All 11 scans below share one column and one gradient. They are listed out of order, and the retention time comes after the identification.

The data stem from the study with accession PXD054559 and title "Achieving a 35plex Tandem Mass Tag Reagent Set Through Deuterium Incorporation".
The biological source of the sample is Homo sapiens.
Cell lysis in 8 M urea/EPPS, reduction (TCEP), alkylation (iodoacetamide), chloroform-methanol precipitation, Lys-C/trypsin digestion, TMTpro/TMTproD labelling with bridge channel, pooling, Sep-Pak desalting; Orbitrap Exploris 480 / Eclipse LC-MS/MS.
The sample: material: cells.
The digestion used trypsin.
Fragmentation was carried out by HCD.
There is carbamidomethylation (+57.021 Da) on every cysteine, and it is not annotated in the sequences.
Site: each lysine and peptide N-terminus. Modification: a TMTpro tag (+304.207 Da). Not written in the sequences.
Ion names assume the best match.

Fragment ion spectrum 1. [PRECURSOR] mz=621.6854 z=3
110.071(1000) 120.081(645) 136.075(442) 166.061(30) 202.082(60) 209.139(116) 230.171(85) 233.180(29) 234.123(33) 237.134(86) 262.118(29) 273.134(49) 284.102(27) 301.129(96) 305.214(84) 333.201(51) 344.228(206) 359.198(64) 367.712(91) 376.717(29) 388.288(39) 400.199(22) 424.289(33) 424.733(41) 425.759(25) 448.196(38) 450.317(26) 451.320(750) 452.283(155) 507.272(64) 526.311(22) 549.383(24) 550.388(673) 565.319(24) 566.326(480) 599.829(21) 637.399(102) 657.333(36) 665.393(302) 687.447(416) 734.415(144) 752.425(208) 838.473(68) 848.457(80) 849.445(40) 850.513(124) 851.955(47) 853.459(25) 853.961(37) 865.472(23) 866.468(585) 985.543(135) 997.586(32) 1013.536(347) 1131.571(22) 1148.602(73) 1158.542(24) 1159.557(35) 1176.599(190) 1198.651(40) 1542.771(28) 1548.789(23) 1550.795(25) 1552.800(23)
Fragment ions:
  451.320 y1
  550.388 y2
  687.447 y3
  344.228 y3^2
  850.513 y4
  425.759 y4^2
  997.586 y5
  1198.651 y7
  599.829 y7^2
  452.283 b1
  566.326 b2
  665.393 b3
  752.425 b4
  866.468 b5
  1013.536 b6
  1176.599 b7
  657.333 b8^2
  734.415 b4-H2O
  848.457 b5-H2O
  849.445 b5-NH3
  424.289 a1
  637.399 a3
  838.473 a5
  985.543 a6
  1148.602 a7
  202.082 SN internal
  209.139 HV-CO internal
  234.123 NF-CO internal
  237.134 HV internal
  262.118 NF internal
  273.134 YH-CO internal
  301.129 YH internal
  400.199 YHV internal
  448.196 FYH internal
  110.071 imm(H)
  120.081 imm(F)
  136.075 imm(Y)
  305.214 cleaved tag
What it could be:
1. FNVSNFYHVK: firm
RT (min): 61.0

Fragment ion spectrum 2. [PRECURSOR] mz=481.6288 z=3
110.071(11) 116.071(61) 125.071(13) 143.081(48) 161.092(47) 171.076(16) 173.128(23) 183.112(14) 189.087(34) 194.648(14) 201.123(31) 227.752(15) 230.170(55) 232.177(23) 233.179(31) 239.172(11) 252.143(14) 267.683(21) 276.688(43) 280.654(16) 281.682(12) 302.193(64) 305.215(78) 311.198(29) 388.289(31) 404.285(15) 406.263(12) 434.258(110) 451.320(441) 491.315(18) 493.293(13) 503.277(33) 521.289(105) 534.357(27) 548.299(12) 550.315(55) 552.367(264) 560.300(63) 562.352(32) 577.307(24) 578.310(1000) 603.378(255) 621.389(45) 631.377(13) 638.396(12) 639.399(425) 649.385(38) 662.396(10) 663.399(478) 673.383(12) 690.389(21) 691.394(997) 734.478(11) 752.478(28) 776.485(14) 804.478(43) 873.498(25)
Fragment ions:
  451.320 y1
  552.367 y2
  276.688 y2^2
  639.399 y3
  752.478 y4
  434.258 b1
  521.289 b2
  578.310 b3
  691.394 b4
  804.478 b5
  534.357 y2-H2O
  267.683 y2-H2O^2
  621.389 y3-H2O
  311.198 y3-H2O^2
  734.478 y4-H2O
  503.277 b2-H2O
  560.300 b3-H2O
  673.383 b4-H2O
  873.498 b6-H2O
  406.263 a1
  493.293 a2
  550.315 a3
  663.399 a4
  776.485 a5
  161.092 ST-CO internal
  171.076 ST-H2O internal
  173.128 IS-CO internal
  183.112 IS-H2O internal
  189.087 ST internal
  201.123 IS internal
  305.215 cleaved tag
What it could be:
1. ESGLISTK: firm
RT (min): 32.8

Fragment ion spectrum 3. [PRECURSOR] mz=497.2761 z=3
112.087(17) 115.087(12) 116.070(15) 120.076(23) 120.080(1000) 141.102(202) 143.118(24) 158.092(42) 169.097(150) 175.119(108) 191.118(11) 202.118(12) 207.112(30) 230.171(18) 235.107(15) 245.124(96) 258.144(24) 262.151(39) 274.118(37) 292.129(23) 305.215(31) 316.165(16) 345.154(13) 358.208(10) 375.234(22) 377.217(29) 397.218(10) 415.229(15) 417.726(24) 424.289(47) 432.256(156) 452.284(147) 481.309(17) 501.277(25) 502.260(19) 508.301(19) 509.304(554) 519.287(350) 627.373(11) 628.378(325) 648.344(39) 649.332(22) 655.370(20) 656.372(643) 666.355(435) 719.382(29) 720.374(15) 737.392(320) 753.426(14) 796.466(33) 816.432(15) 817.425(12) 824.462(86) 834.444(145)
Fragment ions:
  175.119 y1
  262.151 y2
  375.234 y3
  432.256 y4
  519.287 y5
  666.355 y6
  737.392 y7
  834.444 y8
  417.726 y8^2
  452.284 b1
  509.304 b2
  656.372 b3
  753.426 b4
  824.462 b5
  158.092 y1-NH3
  245.124 y2-NH3
  358.208 y3-NH3
  415.229 y4-NH3
  501.277 y5-H2O
  502.260 y5-NH3
  648.344 y6-H2O
  649.332 y6-NH3
  719.382 y7-H2O
  816.432 y8-H2O
  817.425 y8-NH3
  424.289 a1
  481.309 a2
  628.378 a3
  796.466 a5
  141.102 PA-CO internal
  169.097 PA internal
  207.112 FS-CO internal
  235.107 FS internal
  258.144 SGI internal
  274.118 FSG-H2O internal
  292.129 FSG internal
  316.165 FPA internal
  112.087 imm(R-NH3)
  120.080 imm(F)
  305.215 cleaved tag
What it could be:
1. FGFPAFSGISR: firm
RT (min): 81.4

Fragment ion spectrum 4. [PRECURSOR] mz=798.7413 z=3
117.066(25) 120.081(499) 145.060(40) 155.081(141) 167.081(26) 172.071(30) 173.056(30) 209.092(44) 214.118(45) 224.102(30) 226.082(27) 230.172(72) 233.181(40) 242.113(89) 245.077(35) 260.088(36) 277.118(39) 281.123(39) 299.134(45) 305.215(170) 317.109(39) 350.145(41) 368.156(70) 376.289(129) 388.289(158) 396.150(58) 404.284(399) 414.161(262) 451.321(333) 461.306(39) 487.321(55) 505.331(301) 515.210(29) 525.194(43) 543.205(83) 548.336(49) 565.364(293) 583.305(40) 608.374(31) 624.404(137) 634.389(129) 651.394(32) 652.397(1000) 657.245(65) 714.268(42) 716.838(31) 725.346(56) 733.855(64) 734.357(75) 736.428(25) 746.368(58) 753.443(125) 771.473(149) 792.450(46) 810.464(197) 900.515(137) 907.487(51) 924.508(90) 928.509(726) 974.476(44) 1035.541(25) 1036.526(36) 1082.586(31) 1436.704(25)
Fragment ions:
  451.321 y1
  565.364 y2
  753.443 y4
  810.464 y5
  924.508 y6
  733.855 y12^2
  404.284 b1
  505.331 b2
  652.397 b3
  928.509 b5
  1082.586 b7
  548.336 y2-NH3
  792.450 y5-H2O
  907.487 y6-NH3
  1035.541 y7-H2O
  1036.526 y7-NH3
  725.346 y12-NH3^2
  487.321 b2-H2O
  634.389 b3-H2O
  376.289 a1
  624.404 a3
  900.515 a5
  117.066 GS-CO internal
  145.060 GS internal
  155.081 PG internal
  172.071 NG internal
  173.056 GD internal
  224.102 PGS-H2O internal
  242.113 PGS internal
  245.077 DE internal
  260.088 SGD internal
  277.118 FE internal
  299.134 PGSG internal
  317.109 GSGD internal
  414.161 PGSGD internal
  543.205 PGSGDE internal
  120.081 imm(F)
  305.215 cleaved tag
  734.357 y12^2 M+1
What it could be:
1. VTFFEPGSGDENGTSNK: firm
RT (min): 57.5

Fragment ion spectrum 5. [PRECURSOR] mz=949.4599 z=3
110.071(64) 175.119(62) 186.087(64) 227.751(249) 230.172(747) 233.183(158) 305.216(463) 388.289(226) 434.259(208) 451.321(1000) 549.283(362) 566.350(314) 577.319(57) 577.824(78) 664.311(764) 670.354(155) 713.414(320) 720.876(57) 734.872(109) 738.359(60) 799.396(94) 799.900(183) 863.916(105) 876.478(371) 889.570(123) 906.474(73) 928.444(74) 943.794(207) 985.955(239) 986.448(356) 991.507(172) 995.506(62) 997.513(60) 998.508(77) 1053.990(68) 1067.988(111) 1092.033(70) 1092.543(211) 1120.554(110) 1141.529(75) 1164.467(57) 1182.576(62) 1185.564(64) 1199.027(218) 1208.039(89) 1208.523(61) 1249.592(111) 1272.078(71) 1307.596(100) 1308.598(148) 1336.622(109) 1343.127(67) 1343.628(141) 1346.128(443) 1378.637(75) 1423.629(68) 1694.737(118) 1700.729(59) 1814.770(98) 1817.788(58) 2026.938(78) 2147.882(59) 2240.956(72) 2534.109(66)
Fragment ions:
  451.321 y1
  566.350 y2
  713.414 y3
  876.478 y4
  991.507 y5
  1120.554 y6
  1249.592 y7
  1378.637 y8
  1092.033 y13^2
  434.259 b1
  549.283 b2
  664.311 b3
  577.319 b5^2
  670.354 b7^2
  734.872 b8^2
  799.396 b9^2
  863.916 b10^2
  928.444 b11^2
  985.955 b12^2
  943.794 precursor-NH3^3
  305.216 cleaved tag
  577.824 b5^2 M+1
  986.448 b12^2 M+1
What it could be:
1. EDDGKGEEEEEDYFDK: firm
RT (min): 40.6

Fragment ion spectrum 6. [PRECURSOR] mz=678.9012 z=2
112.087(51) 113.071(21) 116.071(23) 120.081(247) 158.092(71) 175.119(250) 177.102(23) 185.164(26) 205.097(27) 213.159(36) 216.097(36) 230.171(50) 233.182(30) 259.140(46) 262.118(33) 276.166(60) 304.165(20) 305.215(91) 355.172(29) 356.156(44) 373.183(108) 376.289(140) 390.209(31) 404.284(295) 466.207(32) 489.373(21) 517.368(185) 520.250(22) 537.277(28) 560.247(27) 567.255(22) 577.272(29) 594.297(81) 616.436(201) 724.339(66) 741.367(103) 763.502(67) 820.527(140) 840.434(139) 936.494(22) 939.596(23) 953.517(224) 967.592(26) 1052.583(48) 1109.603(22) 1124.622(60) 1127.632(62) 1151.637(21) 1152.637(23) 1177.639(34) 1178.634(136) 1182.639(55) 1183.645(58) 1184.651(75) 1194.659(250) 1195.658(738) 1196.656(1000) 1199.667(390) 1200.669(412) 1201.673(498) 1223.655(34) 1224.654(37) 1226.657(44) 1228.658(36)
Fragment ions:
  175.119 y1
  276.166 y2
  390.209 y3
  537.277 y4
  594.297 y5
  741.367 y6
  840.434 y7
  953.517 y8
  404.284 b1
  517.368 b2
  616.436 b3
  763.502 b4
  820.527 b5
  967.592 b6
  158.092 y1-NH3
  259.140 y2-NH3
  373.183 y3-NH3
  520.250 y4-NH3
  577.272 y5-NH3
  724.339 y6-NH3
  936.494 y8-NH3
  376.289 a1
  489.373 a2
  939.596 a6
  304.165 VFG internal
  466.207 FGFN internal
  112.087 imm(R-NH3)
  120.081 imm(F)
  305.215 cleaved tag
What it could be:
1. VIVFGFNTR: firm
RT (min): 74.0

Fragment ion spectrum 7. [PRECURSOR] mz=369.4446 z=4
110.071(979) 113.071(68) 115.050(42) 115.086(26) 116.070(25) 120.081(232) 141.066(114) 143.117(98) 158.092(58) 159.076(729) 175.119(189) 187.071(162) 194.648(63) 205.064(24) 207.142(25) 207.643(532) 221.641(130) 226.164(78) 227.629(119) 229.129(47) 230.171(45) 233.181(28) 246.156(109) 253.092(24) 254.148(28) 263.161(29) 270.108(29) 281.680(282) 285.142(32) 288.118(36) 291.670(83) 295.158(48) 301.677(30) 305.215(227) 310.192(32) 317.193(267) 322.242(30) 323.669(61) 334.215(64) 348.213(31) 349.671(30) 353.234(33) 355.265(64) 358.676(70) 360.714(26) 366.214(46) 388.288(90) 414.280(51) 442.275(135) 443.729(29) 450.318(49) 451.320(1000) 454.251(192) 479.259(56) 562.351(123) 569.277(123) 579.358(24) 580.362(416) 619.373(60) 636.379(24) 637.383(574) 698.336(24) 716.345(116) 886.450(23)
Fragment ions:
  175.119 y1
  246.156 y2
  317.193 y3
  454.251 y4
  227.629 y4^2
  569.277 y5
  285.142 y5^2
  716.345 y6
  358.676 y6^2
  886.450 y8
  443.729 y8^2
  442.275 b1
  221.641 b1^2
  295.158 b2^2
  323.669 b3^2
  158.092 y1-NH3
  229.129 y2-NH3
  698.336 y6-H2O
  349.671 y6-H2O^2
  414.280 a1
  110.071 imm(H)
  120.081 imm(F)
  305.215 cleaved tag
What it could be:
1. HM[+15.9949]GLFDHAAR: firm
RT (min): 21.3

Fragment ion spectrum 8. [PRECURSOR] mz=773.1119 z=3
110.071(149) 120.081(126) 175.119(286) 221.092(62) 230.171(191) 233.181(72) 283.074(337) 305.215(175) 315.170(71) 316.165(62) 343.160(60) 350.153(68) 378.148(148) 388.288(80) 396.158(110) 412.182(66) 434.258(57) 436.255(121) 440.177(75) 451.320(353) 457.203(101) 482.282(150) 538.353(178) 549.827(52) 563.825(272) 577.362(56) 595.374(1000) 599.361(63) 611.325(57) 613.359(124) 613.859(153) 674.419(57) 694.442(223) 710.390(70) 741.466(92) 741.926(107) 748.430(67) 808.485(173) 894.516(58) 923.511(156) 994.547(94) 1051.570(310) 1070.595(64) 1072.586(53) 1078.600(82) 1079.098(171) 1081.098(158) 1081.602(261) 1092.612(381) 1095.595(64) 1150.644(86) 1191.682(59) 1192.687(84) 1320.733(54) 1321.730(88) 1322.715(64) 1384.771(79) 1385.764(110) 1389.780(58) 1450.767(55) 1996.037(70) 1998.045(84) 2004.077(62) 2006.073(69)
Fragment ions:
  175.119 y1
  482.282 y4
  611.325 y5
  710.390 y6
  894.516 y8
  1092.612 y10
  1191.682 y11
  1320.733 y12
  436.255 b1
  563.825 b4^2
  613.359 b5^2
  110.071 imm(H)
  305.215 cleaved tag
  613.859 b5^2 M+1
  1192.687 y11 M+1
What it could be:
1. MKEEVPTALVEAHVR: firm
RT (min): 49.8

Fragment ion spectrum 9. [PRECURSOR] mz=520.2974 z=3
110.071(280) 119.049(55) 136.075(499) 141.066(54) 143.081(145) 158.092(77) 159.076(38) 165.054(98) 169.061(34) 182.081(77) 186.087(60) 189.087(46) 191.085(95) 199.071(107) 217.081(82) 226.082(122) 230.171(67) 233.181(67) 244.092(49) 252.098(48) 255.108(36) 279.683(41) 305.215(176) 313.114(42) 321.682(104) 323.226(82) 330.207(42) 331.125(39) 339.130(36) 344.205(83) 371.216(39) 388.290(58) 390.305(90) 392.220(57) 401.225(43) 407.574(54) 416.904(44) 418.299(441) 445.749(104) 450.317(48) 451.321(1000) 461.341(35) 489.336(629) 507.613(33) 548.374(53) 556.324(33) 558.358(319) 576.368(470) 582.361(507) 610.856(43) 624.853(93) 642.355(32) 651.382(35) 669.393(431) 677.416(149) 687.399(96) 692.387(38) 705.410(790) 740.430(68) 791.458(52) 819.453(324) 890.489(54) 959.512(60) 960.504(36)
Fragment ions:
  451.321 y1
  582.361 y2
  669.393 y3
  740.430 y4
  418.299 b1
  489.336 b2
  576.368 b3
  705.410 b4
  819.453 b5
  890.489 b6
  651.382 y3-H2O
  558.358 b3-H2O
  687.399 b4-H2O
  959.512 b7-H2O
  960.504 b7-NH3
  390.305 a1
  461.341 a2
  548.374 a3
  677.416 a4
  791.458 a5
  141.066 AS-H2O internal
  158.092 NA-CO internal
  159.076 AS internal
  186.087 NA internal
  189.087 SE-CO internal
  199.071 SE-H2O internal
  217.081 SE internal
  226.082 EN-H2O internal
  244.092 EN internal
  313.114 SEN-H2O internal
  331.125 SEN internal
  305.215 cleaved tag
What it could be:
1. LASENASMK: firm
RT (min): 28.8

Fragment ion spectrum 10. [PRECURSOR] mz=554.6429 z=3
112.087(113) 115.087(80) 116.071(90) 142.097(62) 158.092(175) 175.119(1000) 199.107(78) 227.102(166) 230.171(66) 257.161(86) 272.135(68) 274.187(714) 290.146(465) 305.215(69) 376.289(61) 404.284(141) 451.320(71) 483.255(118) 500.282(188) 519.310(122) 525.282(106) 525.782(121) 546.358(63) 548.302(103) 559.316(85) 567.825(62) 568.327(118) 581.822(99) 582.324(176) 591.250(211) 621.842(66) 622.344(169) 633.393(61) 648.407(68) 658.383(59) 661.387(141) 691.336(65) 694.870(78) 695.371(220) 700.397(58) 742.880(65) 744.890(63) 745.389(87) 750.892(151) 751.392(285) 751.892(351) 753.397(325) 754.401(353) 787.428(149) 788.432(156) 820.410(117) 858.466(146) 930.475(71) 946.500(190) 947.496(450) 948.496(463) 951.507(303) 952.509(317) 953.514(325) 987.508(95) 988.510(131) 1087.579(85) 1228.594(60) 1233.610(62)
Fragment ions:
  175.119 y1
  274.187 y2
  500.282 y4
  700.397 y6
  787.428 y7
  858.466 y8
  987.508 y9
  621.842 y11^2
  525.282 b7^2
  581.822 b8^2
  694.870 b10^2
  158.092 y1-NH3
  257.161 y2-NH3
  483.255 y4-NH3
  559.316 b2-NH3
  658.383 b3-NH3
  112.087 imm(R-NH3)
  305.215 cleaved tag
  525.782 b7^2 M+1
What it could be:
1. DRVEASSLPEVR: firm
RT (min): 24.6

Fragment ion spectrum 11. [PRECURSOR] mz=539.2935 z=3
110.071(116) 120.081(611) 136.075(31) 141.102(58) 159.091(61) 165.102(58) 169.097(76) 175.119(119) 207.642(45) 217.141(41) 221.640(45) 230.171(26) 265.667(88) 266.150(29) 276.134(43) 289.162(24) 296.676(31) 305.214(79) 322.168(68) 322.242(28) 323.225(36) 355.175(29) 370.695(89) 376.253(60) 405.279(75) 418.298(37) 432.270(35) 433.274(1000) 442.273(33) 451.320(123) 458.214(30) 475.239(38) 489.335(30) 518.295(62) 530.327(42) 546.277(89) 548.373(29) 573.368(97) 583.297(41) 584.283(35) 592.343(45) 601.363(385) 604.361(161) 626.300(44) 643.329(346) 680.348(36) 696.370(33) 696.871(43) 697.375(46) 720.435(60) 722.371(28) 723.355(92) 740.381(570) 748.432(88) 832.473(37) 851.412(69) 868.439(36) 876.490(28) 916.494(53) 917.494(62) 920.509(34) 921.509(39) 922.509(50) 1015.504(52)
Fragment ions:
  175.119 y1
  289.162 y2
  475.239 y3
  546.277 y4
  643.329 y5
  322.168 y5^2
  740.381 y6
  370.695 y6^2
  868.439 y7
  1015.504 y8
  433.274 b1
  530.327 b2
  601.363 b3
  748.432 b4
  876.490 b5
  458.214 y3-NH3
  626.300 y5-NH3
  723.355 y6-NH3
  851.412 y7-NH3
  405.279 a1
  573.368 a3
  720.435 a4
  141.102 PA-CO internal
  169.097 PA internal
  266.150 PPA internal
  276.134 FQ internal
  355.175 PAW internal
  120.081 imm(F)
  159.091 imm(W)
  305.214 cleaved tag
What it could be:
1. QPAFQPPAWNR: firm
RT (min): 46.5